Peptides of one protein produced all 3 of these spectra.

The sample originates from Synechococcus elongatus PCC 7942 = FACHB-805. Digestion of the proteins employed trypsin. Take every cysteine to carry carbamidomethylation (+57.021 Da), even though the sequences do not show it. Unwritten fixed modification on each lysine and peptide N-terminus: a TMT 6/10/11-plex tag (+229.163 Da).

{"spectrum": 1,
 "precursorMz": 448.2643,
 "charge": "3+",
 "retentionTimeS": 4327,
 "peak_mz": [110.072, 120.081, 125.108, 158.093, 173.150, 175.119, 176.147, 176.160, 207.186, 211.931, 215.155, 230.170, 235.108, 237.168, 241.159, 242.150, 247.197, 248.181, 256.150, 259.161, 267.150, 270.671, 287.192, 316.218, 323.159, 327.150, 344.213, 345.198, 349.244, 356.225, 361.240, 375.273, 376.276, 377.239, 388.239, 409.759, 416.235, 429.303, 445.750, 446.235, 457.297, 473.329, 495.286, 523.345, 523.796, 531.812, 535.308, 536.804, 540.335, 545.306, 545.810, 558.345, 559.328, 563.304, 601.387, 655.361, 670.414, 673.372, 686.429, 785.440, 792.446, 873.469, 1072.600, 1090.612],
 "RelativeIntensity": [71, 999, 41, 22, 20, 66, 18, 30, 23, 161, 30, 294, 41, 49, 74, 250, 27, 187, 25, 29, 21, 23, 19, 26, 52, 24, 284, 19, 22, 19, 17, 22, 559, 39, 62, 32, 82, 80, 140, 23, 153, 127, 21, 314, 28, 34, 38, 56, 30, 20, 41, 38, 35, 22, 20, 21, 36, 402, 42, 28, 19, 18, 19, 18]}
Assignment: NITDFFK [99%]
Assigned peaks:
| m/z | ion |
|---|---|
| 120.081 | imm. F |
| 230.170 | tag ion |
| 316.218 | a1 |
| 344.213 | b1 |
| 376.276 | y1 |
| 429.303 | a2 |
| 457.297 | b2 |
| 523.345 | y2 |
| 540.335 | b3-18 |
| 558.345 | b3 |
| 655.361 | b4-18 |
| 670.414 | y3 |
| 673.372 | b4 |
| 785.440 | y4 |

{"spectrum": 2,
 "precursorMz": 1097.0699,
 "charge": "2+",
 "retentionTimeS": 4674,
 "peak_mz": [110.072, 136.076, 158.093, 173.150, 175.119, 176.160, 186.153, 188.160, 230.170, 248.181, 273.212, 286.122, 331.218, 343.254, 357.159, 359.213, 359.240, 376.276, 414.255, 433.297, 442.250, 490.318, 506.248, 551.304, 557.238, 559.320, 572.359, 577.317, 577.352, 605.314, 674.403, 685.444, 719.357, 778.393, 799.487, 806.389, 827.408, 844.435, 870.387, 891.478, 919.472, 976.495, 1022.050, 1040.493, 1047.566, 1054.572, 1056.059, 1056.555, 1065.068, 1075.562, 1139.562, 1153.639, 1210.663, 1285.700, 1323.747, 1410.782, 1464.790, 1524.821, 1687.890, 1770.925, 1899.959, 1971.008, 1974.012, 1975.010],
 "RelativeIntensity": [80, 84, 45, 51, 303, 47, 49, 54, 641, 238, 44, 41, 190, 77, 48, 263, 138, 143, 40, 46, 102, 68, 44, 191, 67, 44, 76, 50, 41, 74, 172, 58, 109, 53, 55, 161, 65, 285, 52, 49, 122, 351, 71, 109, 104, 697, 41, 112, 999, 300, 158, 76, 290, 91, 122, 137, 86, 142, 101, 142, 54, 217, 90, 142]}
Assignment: EM(ox)YNSLGVPLPGMAEAIR [99%]
Assigned peaks:
| m/z | ion |
|---|---|
| 136.076 | imm. Y |
| 158.093 | y1-17 |
| 175.119 | y1 |
| 230.170 | tag ion |
| 286.122 | PGM internal |
| 331.218 | a1 |
| 357.159 | PGMA internal |
| 359.213 | b1 |
| 359.240 | y3 |
| 442.250 | b2-64 |
| 506.248 | b2 |
| 557.238 | PGMAEA internal |
| 559.320 | y5 |
| 605.314 | b3-64 |
| 719.357 | b4-64 |
| 806.389 | b5-64 |
| 827.408 | y8-17 |
| 844.435 | y8 |
| 870.387 | b5 |
| 919.472 | b6-64 |
| 976.495 | b7-64 |
| 1040.493 | b7 |
| 1054.572 | y10 |
| 1065.068 | precursor-64^2 |
| 1075.562 | b8-64 |
| 1139.562 | b8 |
| 1153.639 | y11 |
| 1210.663 | y12 |
| 1285.700 | b10-64 |
| 1323.747 | y13 |
| 1410.782 | y14 |
| 1524.821 | y15 |
| 1687.890 | y16 |
| 1770.925 | y17-64 |

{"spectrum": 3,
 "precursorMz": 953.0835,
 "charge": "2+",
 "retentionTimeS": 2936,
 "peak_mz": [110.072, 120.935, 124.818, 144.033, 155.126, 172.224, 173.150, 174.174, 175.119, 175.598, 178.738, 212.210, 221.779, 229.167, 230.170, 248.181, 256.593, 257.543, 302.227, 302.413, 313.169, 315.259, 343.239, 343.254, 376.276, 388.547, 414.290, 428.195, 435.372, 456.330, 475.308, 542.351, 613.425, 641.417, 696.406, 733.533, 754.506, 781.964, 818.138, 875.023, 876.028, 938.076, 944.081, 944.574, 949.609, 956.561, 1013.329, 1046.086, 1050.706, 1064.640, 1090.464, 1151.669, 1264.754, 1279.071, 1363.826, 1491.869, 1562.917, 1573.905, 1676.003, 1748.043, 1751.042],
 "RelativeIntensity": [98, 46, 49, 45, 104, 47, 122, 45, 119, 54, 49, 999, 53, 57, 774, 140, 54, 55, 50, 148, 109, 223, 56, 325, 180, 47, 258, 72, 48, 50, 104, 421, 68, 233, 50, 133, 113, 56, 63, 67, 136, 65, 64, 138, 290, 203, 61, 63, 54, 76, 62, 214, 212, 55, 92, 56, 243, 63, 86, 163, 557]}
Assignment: IAQVLSDSEKK [99%]
Assigned peaks:
| m/z | ion |
|---|---|
| 230.170 | tag ion |
| 315.259 | a1 |
| 343.254 | b1 |
| 376.276 | y1 |
| 414.290 | b2 |
| 542.351 | b3 |
| 613.425 | a4 |
| 641.417 | b4 |
| 733.533 | y2 |
| 754.506 | b5 |
| 781.964 | y10^2 |
| 944.081 | precursor-18^2 |
| 944.574 | precursor-17^2 |
| 949.609 | y4 |
| 956.561 | b7 |
| 1064.640 | y5 |
| 1151.669 | y6 |
| 1264.754 | y7 |
| 1363.826 | y8 |
| 1491.869 | y9 |
| 1562.917 | y10 |

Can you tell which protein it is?
Allophycocyanin alpha-B chain (syc1273_d, P11390, Synechococcus sp.).

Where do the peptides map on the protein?
NITDFFK (25-31), IAQVLSDSEKK (39-49), EMYNSLGVPLPGMAEAIR (114-131).

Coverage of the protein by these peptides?
36 of 163 amino acid residues (22%).